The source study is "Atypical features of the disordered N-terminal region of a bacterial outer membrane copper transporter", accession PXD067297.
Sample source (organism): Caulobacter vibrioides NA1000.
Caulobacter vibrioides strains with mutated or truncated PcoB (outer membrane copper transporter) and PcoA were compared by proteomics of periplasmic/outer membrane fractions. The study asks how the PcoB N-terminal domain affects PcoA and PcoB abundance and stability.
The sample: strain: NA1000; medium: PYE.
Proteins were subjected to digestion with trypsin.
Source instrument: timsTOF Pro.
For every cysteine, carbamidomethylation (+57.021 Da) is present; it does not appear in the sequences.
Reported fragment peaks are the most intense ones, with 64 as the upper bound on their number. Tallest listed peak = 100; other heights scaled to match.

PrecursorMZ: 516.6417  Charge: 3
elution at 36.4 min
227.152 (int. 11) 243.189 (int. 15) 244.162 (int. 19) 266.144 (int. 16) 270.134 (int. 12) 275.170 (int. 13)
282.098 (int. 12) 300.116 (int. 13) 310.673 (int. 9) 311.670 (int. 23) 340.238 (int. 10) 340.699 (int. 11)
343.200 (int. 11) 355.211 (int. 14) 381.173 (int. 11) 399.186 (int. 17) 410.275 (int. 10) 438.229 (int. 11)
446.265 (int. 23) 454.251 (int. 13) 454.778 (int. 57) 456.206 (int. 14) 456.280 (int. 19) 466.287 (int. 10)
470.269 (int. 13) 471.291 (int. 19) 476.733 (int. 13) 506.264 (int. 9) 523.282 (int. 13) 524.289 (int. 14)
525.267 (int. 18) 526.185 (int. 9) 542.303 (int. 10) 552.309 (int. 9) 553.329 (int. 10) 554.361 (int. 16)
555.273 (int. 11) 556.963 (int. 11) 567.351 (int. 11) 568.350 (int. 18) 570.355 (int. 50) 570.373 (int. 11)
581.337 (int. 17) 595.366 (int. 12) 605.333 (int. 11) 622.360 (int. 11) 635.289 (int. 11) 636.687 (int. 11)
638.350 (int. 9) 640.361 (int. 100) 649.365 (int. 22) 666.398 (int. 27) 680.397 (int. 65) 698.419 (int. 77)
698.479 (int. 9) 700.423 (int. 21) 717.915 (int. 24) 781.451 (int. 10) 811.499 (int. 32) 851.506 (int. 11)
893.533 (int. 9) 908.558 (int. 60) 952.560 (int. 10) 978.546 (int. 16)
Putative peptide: LKDPSVPIQVNLPK
Match probability: 99%
Mods: none | Calculated monoisotopic mass: 1546.9083 Da | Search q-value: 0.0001 | Residues whose order the peaks leave open: K2-V6, N11-L12, P13-K14
Peak labels:
b6+: 640.361
y6+: 698.419
y8+: 908.558
y8++: 454.778
y5+: 570.355
y7+: 811.499
y13++: 717.915
y8-NH3++: 446.265
y2+: 244.162
y4+: 471.291
int. DPSV: 399.186
b9+: 978.546
b5-H2O+: 523.282
int. DPS: 300.116
b6-H2O+: 622.360
y5-NH3+: 553.329
int. PIQVN: 552.309